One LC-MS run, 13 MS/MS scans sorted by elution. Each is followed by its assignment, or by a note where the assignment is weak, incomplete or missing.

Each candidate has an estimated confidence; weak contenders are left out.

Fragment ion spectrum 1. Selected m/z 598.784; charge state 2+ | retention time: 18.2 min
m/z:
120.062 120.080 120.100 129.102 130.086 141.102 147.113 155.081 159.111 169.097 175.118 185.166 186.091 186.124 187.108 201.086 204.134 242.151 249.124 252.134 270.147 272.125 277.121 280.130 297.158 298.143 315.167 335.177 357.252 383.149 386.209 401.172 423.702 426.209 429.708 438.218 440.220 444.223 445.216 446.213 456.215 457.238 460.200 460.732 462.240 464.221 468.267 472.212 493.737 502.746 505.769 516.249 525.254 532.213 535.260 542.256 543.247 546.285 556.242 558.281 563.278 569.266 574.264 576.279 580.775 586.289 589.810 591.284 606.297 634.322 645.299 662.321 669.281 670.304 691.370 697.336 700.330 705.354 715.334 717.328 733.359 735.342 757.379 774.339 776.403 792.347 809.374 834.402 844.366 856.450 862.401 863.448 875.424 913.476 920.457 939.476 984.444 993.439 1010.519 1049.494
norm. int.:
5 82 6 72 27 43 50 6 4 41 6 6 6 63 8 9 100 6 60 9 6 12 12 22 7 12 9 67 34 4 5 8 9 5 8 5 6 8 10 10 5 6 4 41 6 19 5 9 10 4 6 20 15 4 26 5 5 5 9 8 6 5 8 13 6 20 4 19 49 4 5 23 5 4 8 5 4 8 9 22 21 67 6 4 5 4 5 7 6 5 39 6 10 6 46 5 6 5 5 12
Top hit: FEK[+57.0215]EAAEMGK, moderate
Precursor neutral mass: 1195.553 Da
Peak identities: 147.113 -> y1 | 204.134 -> y2 | 335.177 -> y3 | 464.221 -> y4 | 535.260 -> y5 | 606.297 -> y6 | 735.342 -> y7 | 920.457 -> y8 | 460.732 -> y8++ | 1049.494 -> y9 | 525.254 -> y9++ | 277.121 -> b2 | 462.240 -> b3 | 591.284 -> b4 | 662.321 -> b5 | 733.359 -> b6 | 862.401 -> b7 | 993.439 -> b8 | 129.102 -> y1-H2O | 130.086 -> y1-NH3 | 186.124 -> y2-H2O | 187.108 -> y2-NH3 | 446.213 -> y4-H2O | 717.328 -> y7-H2O | 516.249 -> y9-H2O++ | 444.223 -> b3-H2O | 445.216 -> b3-NH3 | 574.264 -> b4-NH3 | 645.299 -> b5-NH3 | 249.124 -> a2 | 634.322 -> a5 | 834.402 -> a7 | 272.125 -> EAA internal | 297.158 -> EK[+57.0215]-H2O internal | 315.167 -> EK[+57.0215] internal | 386.209 -> K[+57.0215]EA internal | 401.172 -> EAAE internal | 120.080 -> F immonium

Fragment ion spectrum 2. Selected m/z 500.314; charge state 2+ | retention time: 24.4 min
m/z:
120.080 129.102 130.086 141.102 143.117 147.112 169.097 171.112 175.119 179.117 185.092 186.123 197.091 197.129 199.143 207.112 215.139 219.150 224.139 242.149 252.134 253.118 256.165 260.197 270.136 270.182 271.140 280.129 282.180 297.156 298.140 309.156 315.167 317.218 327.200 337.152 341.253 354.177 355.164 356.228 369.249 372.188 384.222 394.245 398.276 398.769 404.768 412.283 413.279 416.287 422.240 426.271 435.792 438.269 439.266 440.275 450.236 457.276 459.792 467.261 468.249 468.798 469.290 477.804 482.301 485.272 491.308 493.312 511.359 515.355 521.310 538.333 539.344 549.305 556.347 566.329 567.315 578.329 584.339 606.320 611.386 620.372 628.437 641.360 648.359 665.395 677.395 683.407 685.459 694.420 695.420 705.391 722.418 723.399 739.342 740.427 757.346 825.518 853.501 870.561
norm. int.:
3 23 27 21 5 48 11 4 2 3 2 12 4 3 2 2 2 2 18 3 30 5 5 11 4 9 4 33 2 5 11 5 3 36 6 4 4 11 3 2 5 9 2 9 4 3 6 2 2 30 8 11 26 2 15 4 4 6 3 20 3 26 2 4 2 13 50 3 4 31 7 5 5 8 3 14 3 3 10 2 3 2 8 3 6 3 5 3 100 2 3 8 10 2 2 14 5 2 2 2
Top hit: EK[+57.0215]GIVVGIK, moderate
Precursor neutral mass: 998.613 Da
Peak identities: 147.112 -> y1 | 260.197 -> y2 | 317.218 -> y3 | 416.287 -> y4 | 515.355 -> y5 | 628.437 -> y6 | 685.459 -> y7 | 435.792 -> y8++ | 315.167 -> b2 | 372.188 -> b3 | 485.272 -> b4 | 584.339 -> b5 | 683.407 -> b6 | 740.427 -> b7 | 129.102 -> y1-H2O | 130.086 -> y1-NH3 | 398.276 -> y4-H2O | 297.156 -> b2-H2O | 298.140 -> b2-NH3 | 354.177 -> b3-H2O | 355.164 -> b3-NH3 | 467.261 -> b4-H2O | 468.249 -> b4-NH3 | 566.329 -> b5-H2O | 567.315 -> b5-NH3 | 665.395 -> b6-H2O | 722.418 -> b7-H2O | 723.399 -> b7-NH3 | 457.276 -> a4 | 556.347 -> a5 | 491.308 -> p-H2O++ | 143.117 -> GI-CO internal | 171.112 -> GI internal | 199.143 -> VV internal | 256.165 -> VVG internal | 270.182 -> GIV internal | 356.228 -> K[+57.0215]GI internal | 369.249 -> GIVV internal

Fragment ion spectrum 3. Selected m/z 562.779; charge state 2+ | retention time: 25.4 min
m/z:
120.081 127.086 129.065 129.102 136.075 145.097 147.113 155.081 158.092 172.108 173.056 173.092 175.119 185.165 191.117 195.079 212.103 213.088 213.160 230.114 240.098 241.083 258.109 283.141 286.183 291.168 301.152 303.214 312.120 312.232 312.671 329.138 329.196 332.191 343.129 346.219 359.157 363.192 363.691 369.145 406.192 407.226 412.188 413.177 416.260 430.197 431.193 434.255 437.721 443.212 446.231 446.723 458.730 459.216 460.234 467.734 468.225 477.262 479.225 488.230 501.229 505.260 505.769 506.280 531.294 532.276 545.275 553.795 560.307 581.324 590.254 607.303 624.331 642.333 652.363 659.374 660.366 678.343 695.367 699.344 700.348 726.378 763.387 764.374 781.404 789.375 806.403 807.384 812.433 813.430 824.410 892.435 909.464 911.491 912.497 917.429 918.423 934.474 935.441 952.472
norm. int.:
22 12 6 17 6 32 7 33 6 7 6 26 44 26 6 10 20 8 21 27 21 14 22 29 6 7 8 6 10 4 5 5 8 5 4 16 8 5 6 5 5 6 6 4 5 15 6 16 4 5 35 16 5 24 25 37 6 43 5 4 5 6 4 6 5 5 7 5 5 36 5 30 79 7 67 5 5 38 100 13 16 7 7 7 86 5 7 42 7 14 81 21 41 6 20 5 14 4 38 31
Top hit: ATQEAFMK[+43.0058]R, strong
Formula: C47H77N15O15S | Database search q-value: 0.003 | Precursor neutral mass: 1123.543 Da
Peak identities: 175.119 -> y1 | 346.219 -> y2 | 477.262 -> y3 | 624.331 -> y4 | 312.671 -> y4++ | 695.367 -> y5 | 824.410 -> y6 | 952.472 -> y7 | 173.092 -> b2 | 301.152 -> b3 | 430.197 -> b4 | 501.229 -> b5 | 158.092 -> y1-NH3 | 329.196 -> y2-NH3 | 460.234 -> y3-NH3 | 607.303 -> y4-NH3 | 678.343 -> y5-NH3 | 806.403 -> y6-H2O | 807.384 -> y6-NH3 | 934.474 -> y7-H2O | 935.441 -> y7-NH3 | 467.734 -> y7-H2O++ | 468.225 -> y7-NH3++ | 155.081 -> b2-H2O | 283.141 -> b3-H2O | 412.188 -> b4-H2O | 145.097 -> a2 | 212.103 -> TQ-H2O internal | 230.114 -> TQ internal | 240.098 -> QE-H2O internal | 258.109 -> QE internal | 359.157 -> TQE internal | 120.081 -> F immonium

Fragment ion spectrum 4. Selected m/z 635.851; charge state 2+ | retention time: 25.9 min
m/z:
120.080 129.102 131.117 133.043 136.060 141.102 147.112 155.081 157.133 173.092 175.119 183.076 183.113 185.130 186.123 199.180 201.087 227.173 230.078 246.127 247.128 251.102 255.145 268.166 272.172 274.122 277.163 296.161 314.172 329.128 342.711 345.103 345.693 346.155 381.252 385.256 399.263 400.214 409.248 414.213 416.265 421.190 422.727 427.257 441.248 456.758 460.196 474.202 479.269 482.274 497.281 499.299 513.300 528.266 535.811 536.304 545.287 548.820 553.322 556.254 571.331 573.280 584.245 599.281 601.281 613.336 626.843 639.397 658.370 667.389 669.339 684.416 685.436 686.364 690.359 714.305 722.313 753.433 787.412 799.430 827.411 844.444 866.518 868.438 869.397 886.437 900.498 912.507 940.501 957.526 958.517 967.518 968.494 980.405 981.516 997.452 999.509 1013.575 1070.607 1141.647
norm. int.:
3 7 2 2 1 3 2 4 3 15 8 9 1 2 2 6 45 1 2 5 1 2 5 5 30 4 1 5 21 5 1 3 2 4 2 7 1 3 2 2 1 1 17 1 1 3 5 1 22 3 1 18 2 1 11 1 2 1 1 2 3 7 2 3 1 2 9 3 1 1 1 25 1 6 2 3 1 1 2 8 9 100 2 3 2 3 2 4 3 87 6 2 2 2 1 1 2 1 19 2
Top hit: EAIIC[+57.0215]K[+57.0215]NIPR, strong
Formula: C54H95N17O16S | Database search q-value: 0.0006 | Precursor neutral mass: 1269.687 Da
Peak identities: 175.119 -> y1 | 272.172 -> y2 | 385.256 -> y3 | 499.299 -> y4 | 684.416 -> y5 | 342.711 -> y5++ | 844.444 -> y6 | 422.727 -> y6++ | 957.526 -> y7 | 479.269 -> y7++ | 1070.607 -> y8 | 535.811 -> y8++ | 1141.647 -> y9 | 571.331 -> y9++ | 201.087 -> b2 | 314.172 -> b3 | 427.257 -> b4 | 886.437 -> b7 | 255.145 -> y2-NH3 | 482.274 -> y4-NH3 | 667.389 -> y5-NH3 | 827.411 -> y6-NH3 | 414.213 -> y6-NH3++ | 940.501 -> y7-NH3 | 183.076 -> b2-H2O | 296.161 -> b3-H2O | 409.248 -> b4-H2O | 868.438 -> b7-H2O | 981.516 -> b8-H2O | 173.092 -> a2 | 399.263 -> a4 | 626.843 -> p-H2O++ | 157.133 -> AI-CO internal | 185.130 -> AI internal | 199.180 -> II-CO internal | 227.173 -> II internal | 246.127 -> IC[+57.0215]-CO internal | 274.122 -> IC[+57.0215] internal | 346.155 -> C[+57.0215]K[+57.0215] internal | 460.196 -> C[+57.0215]K[+57.0215]N internal | 573.280 -> IC[+57.0215]K[+57.0215]N internal | 133.043 -> C(cam) immonium

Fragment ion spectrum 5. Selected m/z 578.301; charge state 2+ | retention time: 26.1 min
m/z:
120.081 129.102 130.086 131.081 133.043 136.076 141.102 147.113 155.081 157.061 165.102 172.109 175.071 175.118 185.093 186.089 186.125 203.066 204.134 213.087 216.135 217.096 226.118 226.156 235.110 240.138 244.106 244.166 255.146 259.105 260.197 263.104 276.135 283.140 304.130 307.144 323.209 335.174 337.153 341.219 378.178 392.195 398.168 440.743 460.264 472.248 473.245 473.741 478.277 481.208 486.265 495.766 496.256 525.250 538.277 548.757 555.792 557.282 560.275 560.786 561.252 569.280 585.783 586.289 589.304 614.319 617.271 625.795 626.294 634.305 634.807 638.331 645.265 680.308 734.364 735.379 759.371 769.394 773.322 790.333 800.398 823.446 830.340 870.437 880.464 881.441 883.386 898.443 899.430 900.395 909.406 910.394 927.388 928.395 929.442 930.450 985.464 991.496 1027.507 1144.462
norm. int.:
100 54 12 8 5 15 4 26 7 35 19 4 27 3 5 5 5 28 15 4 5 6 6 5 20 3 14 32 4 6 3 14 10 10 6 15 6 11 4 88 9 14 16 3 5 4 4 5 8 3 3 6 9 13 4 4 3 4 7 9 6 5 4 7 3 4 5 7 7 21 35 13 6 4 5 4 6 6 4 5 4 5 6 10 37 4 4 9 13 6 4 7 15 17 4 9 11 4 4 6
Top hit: FQGK[+57.0215]LFAC[+57.0215]K, strong
Formula: C53H82N14O13S | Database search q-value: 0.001 | Precursor neutral mass: 1154.587 Da
Peak identities: 147.113 -> y1 | 307.144 -> y2 | 378.178 -> y3 | 525.250 -> y4 | 638.331 -> y5 | 823.446 -> y6 | 880.464 -> y7 | 440.743 -> y7++ | 276.135 -> b2 | 129.102 -> y1-H2O | 130.086 -> y1-NH3 | 496.256 -> y8-NH3++ | 259.105 -> b2-NH3 | 614.319 -> b5-NH3 | 991.496 -> b8-H2O | 120.081 -> F immonium | 133.043 -> C(cam) immonium

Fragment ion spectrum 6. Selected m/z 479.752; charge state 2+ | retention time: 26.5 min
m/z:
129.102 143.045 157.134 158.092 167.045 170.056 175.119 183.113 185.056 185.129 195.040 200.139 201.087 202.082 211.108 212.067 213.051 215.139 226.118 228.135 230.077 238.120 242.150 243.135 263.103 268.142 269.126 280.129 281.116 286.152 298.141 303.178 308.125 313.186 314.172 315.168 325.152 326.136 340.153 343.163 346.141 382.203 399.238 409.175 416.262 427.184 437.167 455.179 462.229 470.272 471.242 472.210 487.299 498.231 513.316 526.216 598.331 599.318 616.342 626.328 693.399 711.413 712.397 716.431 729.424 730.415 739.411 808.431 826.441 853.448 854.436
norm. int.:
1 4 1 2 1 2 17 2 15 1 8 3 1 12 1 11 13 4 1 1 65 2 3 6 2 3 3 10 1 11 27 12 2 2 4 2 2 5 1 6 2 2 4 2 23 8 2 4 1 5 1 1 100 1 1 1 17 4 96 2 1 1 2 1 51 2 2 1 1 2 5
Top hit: DNLEALQR, very strong
Formula: C39H67N13O15 | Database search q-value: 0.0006 | Precursor neutral mass: 957.489 Da
Peak identities: 175.119 -> y1 | 303.178 -> y2 | 416.262 -> y3 | 487.299 -> y4 | 616.342 -> y5 | 729.424 -> y6 | 230.077 -> b2 | 343.163 -> b3 | 158.092 -> y1-NH3 | 286.152 -> y2-NH3 | 399.238 -> y3-NH3 | 470.272 -> y4-NH3 | 598.331 -> y5-H2O | 599.318 -> y5-NH3 | 711.413 -> y6-H2O | 712.397 -> y6-NH3 | 826.441 -> y7-NH3 | 212.067 -> b2-H2O | 213.051 -> b2-NH3 | 325.152 -> b3-H2O | 326.136 -> b3-NH3 | 455.179 -> b4-NH3 | 526.216 -> b5-NH3 | 202.082 -> a2 | 315.168 -> a3 | 471.242 -> p-NH3++ | 157.134 -> AL-CO internal | 185.129 -> AL internal | 200.139 -> NL-CO internal | 201.087 -> EA internal | 215.139 -> LE-CO internal | 228.135 -> NL internal | 242.150 -> LQ internal | 243.135 -> LE internal | 313.186 -> ALQ internal | 314.172 -> LEA internal

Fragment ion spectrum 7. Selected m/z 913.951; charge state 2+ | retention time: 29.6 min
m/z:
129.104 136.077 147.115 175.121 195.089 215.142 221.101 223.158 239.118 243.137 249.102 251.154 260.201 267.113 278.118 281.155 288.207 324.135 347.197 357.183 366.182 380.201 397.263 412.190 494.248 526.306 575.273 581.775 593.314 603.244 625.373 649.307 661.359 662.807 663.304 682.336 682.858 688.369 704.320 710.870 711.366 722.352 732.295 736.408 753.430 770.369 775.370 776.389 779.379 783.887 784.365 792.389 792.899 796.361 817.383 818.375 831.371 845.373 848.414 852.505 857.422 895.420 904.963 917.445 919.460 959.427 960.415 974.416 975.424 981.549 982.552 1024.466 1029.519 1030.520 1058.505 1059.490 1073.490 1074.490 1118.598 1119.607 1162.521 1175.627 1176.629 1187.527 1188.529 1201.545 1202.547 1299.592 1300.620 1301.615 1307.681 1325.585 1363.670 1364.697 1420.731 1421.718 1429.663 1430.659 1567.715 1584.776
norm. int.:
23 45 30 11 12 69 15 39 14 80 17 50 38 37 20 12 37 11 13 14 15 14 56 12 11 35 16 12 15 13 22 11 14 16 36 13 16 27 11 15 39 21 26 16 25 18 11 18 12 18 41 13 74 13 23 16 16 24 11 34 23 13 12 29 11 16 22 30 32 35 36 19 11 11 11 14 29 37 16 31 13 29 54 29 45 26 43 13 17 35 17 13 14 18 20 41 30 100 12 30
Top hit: LEYGGMGHEVQVEHIK at M+1, very strong
Formula: C80H124N22O25S | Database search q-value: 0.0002 | Precursor neutral mass: 1825.887 Da (M+1 peak)
Peak identities: 147.115 -> y1 | 260.201 -> y2 | 397.263 -> y3 | 526.306 -> y4 | 625.373 -> y5 | 753.430 -> y6 | 852.505 -> y7 | 981.549 -> y8 | 1118.598 -> y9 | 1175.627 -> y10 | 1420.731 -> y13 | 710.870 -> y13++ | 792.389 -> y14++ | 243.137 -> b2 | 845.373 -> b8 | 974.416 -> b9 | 1073.490 -> b10 | 1201.545 -> b11 | 1300.620 -> b12 | 1429.663 -> b13 | 129.104 -> y1-H2O | 736.408 -> y6-NH3 | 783.887 -> y14-NH3++ | 848.414 -> y15-NH3++ | 215.142 -> a2 | 278.118 -> YGG internal | 324.135 -> GHE internal | 357.183 -> EVQ internal | 366.182 -> HEV internal | 136.077 -> Y immonium | 711.366 -> y13++ isotope | 975.424 -> b9 isotope | 982.552 -> y8 isotope | 1074.490 -> b10 isotope | 1119.607 -> y9 isotope | 1176.629 -> y10 isotope | 1202.547 -> b11 isotope | 1301.615 -> b12 isotope | 1430.659 -> b13 isotope

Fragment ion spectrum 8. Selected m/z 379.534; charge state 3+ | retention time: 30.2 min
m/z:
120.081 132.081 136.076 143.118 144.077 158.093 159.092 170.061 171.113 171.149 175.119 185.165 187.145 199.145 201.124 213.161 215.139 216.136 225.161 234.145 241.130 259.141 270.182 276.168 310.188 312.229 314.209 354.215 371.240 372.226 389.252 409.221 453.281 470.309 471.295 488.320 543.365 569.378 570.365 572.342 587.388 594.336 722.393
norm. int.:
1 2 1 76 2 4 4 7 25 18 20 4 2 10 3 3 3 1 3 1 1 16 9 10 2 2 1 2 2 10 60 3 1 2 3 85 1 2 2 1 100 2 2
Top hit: WDIQK[+57.0215]YAR, weak
Precursor neutral mass: 1135.580 Da
Peak identities: 175.119 -> y1 | 409.221 -> y3 | 594.336 -> y4 | 722.393 -> y5 | 158.093 -> y1-NH3 | 136.076 -> Y immonium | 159.092 -> W immonium

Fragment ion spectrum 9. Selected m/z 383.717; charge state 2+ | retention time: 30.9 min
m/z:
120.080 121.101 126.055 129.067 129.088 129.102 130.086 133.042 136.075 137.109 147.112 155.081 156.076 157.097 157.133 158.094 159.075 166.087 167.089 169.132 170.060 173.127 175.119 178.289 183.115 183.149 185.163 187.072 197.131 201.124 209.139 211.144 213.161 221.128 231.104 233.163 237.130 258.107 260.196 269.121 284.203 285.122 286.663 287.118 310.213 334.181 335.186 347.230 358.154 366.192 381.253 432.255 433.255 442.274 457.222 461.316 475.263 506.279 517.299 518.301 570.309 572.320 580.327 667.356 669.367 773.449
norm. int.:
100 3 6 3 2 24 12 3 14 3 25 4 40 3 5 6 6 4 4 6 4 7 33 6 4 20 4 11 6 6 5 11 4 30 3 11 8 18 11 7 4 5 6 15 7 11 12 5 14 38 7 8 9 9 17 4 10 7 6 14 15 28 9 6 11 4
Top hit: VPLVAMH, very strong
Formula: C35H59N9O8S | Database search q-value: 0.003 | Precursor neutral mass: 765.419 Da | Cleavage: one end was not made by the enzyme
Peak identities: 156.076 -> y1 | 287.118 -> y2 | 358.154 -> y3 | 457.222 -> y4 | 570.309 -> y5 | 667.356 -> y6 | 334.181 -> y6++ | 197.131 -> b2 | 310.213 -> b3 | 169.132 -> a2

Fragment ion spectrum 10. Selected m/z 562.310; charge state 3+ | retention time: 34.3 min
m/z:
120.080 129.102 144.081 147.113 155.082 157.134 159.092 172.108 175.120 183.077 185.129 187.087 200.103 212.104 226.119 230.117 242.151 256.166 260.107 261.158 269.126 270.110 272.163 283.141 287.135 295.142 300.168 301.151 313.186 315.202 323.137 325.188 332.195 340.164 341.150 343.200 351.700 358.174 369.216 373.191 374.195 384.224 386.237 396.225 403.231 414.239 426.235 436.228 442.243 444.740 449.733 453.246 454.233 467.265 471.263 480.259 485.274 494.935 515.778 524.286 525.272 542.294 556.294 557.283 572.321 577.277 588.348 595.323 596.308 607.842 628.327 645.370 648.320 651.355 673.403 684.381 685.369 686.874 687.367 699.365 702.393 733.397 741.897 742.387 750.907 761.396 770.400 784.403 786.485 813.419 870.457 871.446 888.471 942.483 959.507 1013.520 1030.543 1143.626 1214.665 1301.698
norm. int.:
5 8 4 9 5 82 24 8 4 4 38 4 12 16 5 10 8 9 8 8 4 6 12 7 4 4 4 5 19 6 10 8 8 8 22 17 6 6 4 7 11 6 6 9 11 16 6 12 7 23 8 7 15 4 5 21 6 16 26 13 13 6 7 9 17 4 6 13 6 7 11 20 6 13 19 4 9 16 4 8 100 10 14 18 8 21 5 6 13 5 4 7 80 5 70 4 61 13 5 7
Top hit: ALQASALAAWGGK[+57.0215]AANK, strong
Formula: C74H121N23O22 | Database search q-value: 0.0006 | Precursor neutral mass: 1683.908 Da
Peak identities: 147.113 -> y1 | 261.158 -> y2 | 332.195 -> y3 | 403.231 -> y4 | 588.348 -> y5 | 645.370 -> y6 | 702.393 -> y7 | 351.700 -> y7++ | 888.471 -> y8 | 444.740 -> y8++ | 959.507 -> y9 | 480.259 -> y9++ | 1030.543 -> y10 | 515.778 -> y10++ | 1143.626 -> y11 | 572.321 -> y11++ | 1214.665 -> y12 | 607.842 -> y12++ | 1301.698 -> y13 | 651.355 -> y13++ | 686.874 -> y14++ | 750.907 -> y15++ | 185.129 -> b2 | 313.186 -> b3 | 384.224 -> b4 | 471.263 -> b5 | 542.294 -> b6 | 129.102 -> y1-H2O | 685.369 -> y7-NH3 | 871.446 -> y8-NH3 | 436.228 -> y8-NH3++ | 942.483 -> y9-NH3 | 1013.520 -> y10-NH3 | 741.897 -> y15-H2O++ | 742.387 -> y15-NH3++ | 453.246 -> b5-H2O | 454.233 -> b5-NH3 | 524.286 -> b6-H2O | 525.272 -> b6-NH3 | 761.396 -> b16-NH3++ | 157.134 -> a2 | 172.108 -> QA-CO internal | 200.103 -> QA internal | 242.151 -> LQ internal | 256.166 -> ALA internal | 269.126 -> QAS-H2O internal | 272.163 -> SAL internal | 287.135 -> QAS internal | 300.168 -> GGK[+57.0215] internal | 343.200 -> ASAL internal | 358.174 -> QASA internal | 442.243 -> LAAW internal | 159.092 -> W immonium

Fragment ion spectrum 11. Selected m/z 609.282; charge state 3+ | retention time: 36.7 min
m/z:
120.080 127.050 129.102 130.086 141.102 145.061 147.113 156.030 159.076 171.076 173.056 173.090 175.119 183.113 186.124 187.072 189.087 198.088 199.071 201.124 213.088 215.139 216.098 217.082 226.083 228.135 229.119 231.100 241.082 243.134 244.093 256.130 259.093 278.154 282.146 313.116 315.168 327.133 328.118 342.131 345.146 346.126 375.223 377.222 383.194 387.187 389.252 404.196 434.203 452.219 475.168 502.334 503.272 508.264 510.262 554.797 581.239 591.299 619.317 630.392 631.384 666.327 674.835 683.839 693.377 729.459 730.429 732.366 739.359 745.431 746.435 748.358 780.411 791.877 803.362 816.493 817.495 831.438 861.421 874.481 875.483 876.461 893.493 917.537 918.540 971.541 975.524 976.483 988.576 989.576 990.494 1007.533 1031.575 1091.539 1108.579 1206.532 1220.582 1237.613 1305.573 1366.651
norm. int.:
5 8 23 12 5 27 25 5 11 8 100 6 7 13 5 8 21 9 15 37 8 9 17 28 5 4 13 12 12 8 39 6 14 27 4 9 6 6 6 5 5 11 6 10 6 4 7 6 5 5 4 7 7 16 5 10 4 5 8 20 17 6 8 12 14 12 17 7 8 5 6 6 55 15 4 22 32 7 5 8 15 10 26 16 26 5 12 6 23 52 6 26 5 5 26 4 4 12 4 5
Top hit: DGASEEETNLSK[+57.0215]MVMK, moderate
Precursor neutral mass: 1824.824 Da
Peak identities: 147.113 -> y1 | 278.154 -> y2 | 377.222 -> y3 | 508.264 -> y4 | 693.377 -> y5 | 780.411 -> y6 | 893.493 -> y7 | 1007.533 -> y8 | 1108.579 -> y9 | 554.797 -> y9++ | 619.317 -> y10++ | 683.839 -> y11++ | 748.358 -> y12++ | 791.877 -> y13++ | 173.056 -> b2 | 244.093 -> b3 | 129.102 -> y1-H2O | 130.086 -> y1-NH3 | 875.483 -> y7-H2O | 876.461 -> y7-NH3 | 674.835 -> y11-H2O++ | 739.359 -> y12-H2O++ | 226.083 -> b3-H2O | 313.116 -> b4-H2O | 145.061 -> a2 | 216.098 -> a3 | 159.076 -> AS internal | 183.113 -> LS-H2O internal | 189.087 -> SE-CO internal | 199.071 -> SE-H2O internal | 201.124 -> LS internal | 217.082 -> SE internal | 228.135 -> NL internal | 241.082 -> EE-H2O internal | 259.093 -> EE internal | 315.168 -> NLS internal | 346.126 -> SEE internal | 404.196 -> SK[+57.0215]M internal | 475.168 -> SEEE internal

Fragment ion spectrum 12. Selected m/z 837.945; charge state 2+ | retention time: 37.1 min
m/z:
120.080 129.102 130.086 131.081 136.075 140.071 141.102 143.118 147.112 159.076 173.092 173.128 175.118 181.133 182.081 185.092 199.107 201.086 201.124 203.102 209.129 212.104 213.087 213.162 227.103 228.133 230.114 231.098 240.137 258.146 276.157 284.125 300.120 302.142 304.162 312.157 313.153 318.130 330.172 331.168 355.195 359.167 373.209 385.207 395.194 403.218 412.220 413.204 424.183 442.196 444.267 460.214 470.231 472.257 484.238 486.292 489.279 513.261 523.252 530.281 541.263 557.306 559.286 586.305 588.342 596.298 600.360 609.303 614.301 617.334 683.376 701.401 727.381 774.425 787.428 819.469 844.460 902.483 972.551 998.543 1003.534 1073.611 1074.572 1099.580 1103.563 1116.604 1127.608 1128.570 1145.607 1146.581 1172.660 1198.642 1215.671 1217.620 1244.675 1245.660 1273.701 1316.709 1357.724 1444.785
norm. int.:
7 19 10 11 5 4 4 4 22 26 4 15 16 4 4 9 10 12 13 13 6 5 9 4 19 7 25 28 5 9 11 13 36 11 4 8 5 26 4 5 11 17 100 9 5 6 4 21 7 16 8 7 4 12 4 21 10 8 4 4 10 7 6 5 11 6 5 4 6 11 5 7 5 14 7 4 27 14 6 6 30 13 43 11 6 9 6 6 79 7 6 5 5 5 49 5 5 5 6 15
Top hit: TESIVAATQWVK[+57.0215]ER, moderate
Precursor neutral mass: 1673.875 Da
Peak identities: 175.118 -> y1 | 304.162 -> y2 | 489.279 -> y3 | 588.342 -> y4 | 774.425 -> y5 | 902.483 -> y6 | 1003.534 -> y7 | 1074.572 -> y8 | 1145.607 -> y9 | 1244.675 -> y10 | 1444.785 -> y12 | 787.428 -> y13++ | 231.098 -> b2 | 318.130 -> b3 | 530.281 -> b5 | 472.257 -> y3-NH3 | 1128.570 -> y9-NH3 | 213.087 -> b2-H2O | 300.120 -> b3-H2O | 413.204 -> b4-H2O | 203.102 -> a2

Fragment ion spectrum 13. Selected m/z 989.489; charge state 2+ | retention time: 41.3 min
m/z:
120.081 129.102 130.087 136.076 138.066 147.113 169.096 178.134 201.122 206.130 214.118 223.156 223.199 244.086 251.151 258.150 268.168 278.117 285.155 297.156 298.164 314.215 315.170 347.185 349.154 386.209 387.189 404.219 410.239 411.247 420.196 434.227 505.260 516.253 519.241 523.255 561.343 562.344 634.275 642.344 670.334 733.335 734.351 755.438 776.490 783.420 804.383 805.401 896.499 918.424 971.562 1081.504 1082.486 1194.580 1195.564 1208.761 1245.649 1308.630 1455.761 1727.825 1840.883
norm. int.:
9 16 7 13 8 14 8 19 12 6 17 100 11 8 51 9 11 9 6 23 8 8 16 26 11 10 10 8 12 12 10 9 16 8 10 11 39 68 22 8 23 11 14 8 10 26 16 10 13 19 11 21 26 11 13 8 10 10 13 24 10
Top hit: HINSAFLIYN[+0.9840]AVDDQEK, weak; alternatively HINSAFLIYNAVDDQEK at M+1, very weak
Either deamidation, or the instrument picked a heavier isotope.
Precursor neutral mass: 1976.963 Da
Peak identities, taking the likeliest candidate: 147.113 -> y1 | 404.219 -> y3 | 519.241 -> y4 | 634.275 -> y5 | 733.335 -> y6 | 804.383 -> y7 | 1195.564 -> y10 | 1308.630 -> y11 | 1727.825 -> y15 | 1840.883 -> y16 | 251.151 -> b2 | 523.255 -> b5 | 670.334 -> b6 | 783.420 -> b7 | 896.499 -> b8 | 1245.649 -> b11 | 129.102 -> y1-H2O | 130.087 -> y1-NH3 | 258.150 -> y2-H2O | 386.209 -> y3-H2O | 387.189 -> y3-NH3 | 347.185 -> b3-H2O | 505.260 -> b5-H2O | 223.156 -> a2 | 642.344 -> a6 | 297.156 -> INS-H2O internal | 315.170 -> INS internal | 120.081 -> F immonium | 136.076 -> Y immonium

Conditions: organism=Mus musculus. Recorded for this sample: material: liver; extract: carbamyl-lysine peptide immunoenrichment. The protease used was trypsin. Which instrument and fragmentation? Orbitrap Fusion Lumos and HCD.